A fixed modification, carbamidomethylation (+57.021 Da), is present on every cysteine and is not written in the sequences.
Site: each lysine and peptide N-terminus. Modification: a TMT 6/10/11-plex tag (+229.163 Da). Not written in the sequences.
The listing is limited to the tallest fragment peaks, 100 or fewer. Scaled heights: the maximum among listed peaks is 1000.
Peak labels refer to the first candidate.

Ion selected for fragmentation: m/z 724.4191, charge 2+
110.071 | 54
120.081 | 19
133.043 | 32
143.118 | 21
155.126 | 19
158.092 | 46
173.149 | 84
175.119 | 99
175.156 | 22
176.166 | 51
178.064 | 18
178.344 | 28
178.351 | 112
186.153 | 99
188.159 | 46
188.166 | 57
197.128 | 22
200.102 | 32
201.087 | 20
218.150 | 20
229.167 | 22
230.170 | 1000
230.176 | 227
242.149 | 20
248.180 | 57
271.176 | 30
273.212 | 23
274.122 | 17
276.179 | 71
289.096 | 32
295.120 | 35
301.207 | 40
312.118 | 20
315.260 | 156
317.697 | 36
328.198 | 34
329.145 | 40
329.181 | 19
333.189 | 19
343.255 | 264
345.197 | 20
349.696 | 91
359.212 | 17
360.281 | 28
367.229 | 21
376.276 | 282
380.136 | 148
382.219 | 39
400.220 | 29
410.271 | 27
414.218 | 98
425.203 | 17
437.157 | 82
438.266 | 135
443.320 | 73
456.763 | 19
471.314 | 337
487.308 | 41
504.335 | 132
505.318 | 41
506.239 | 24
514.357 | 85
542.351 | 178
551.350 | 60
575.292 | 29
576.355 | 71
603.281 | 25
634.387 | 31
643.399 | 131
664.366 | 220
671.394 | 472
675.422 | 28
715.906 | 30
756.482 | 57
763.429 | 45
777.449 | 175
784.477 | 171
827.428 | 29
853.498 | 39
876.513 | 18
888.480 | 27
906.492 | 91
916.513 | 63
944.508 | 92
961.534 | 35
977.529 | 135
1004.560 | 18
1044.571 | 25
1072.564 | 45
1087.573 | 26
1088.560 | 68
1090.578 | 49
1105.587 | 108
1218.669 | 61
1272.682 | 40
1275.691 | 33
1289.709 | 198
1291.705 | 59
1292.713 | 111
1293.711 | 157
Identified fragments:
* 230.17 = cleaved tag
* 671.39 = b4
* 471.31 = b2
* 376.28 = y1
* 343.26 = b1
* 664.37 = y3
* 542.35 = b3
* 777.45 = y4
* 784.48 = b5
* 315.26 = a1
* 977.53 = y6
* 504.34 = y2
* 643.40 = a4
* 1105.59 = y7
* 944.51 = b6
* 906.49 = y5
* 514.36 = a3
* 443.32 = a2
* 1088.56 = y7-NH3
* 916.51 = a6
* 756.48 = a5
* 1072.56 = b7
* 487.31 = y2-NH3
* 329.15 = internal-QAE
* 133.04 = imm. C(cam)
* 715.91 = parent-NH3^2
* 888.48 = y5-H2O
* 1087.57 = y7-H2O
* 1044.57 = a7
Top hit: LQAELCQK [near certain, 99%]
PTMs: only the fixed ones; Formula: C57[13C]8H112N14[15N]2O18S; Calculated mass: 1446.8270 Da; Bond coverage: 7 of 7; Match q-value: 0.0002; Protein match: Solute carrier organic anion transporter family member 2A1 (SLCO2A1, Q92959); Species: Homo sapiens; Precursor neutral mass: 1446.824 Da; Order not fixed by the main ion series: none

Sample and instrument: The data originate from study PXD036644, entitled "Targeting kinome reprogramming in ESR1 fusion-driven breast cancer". Species listed for the study: Homo sapiens and Mus musculus. The sample: material: patient-derived xenograft tumor; clinical group: ER-positive breast cancer; fraction: 05. Proteins were cut into peptides with trypsin. Setup: LTQ Orbitrap, HCD.